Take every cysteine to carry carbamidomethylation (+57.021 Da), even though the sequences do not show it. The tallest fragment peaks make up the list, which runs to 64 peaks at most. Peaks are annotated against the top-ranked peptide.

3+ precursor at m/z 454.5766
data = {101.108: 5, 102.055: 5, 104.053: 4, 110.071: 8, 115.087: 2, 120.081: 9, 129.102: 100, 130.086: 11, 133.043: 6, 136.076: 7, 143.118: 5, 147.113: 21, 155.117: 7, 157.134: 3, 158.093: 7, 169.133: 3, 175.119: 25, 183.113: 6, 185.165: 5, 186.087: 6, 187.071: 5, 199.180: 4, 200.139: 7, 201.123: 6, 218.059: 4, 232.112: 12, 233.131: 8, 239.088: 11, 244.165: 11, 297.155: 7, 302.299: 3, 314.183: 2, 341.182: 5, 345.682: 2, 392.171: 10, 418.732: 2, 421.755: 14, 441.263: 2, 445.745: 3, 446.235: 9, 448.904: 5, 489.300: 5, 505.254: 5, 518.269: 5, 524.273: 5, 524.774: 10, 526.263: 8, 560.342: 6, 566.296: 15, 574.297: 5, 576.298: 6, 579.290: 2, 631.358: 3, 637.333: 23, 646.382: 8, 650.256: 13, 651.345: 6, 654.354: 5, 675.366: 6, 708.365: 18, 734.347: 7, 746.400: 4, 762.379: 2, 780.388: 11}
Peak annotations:
y1 +R: 175.119
y4 +LYD: 566.296
y5 +A: 637.333
y6 +A: 708.365
y7++ +K: 418.732
y9++ +PD: 524.774
b2 +KA: 200.139
b3 +N: 314.183
b5 +PD: 526.263
b6 +K: 654.354
y1-NH3: 158.093
y6-H2O++: 345.682
b2-NH3: 183.113
b3-NH3: 297.155
a1: 101.108
parent-NH3+++: 448.904
internal-PDK: 341.182
immonium Y: 136.076
Peptide candidates: {"KANPDKAALYDR": "very strong, 99%"}
Share of listed intensity explained: 29%
Bond coverage: 7 of 11
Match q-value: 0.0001

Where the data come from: The peptides result from digestion with trypsin.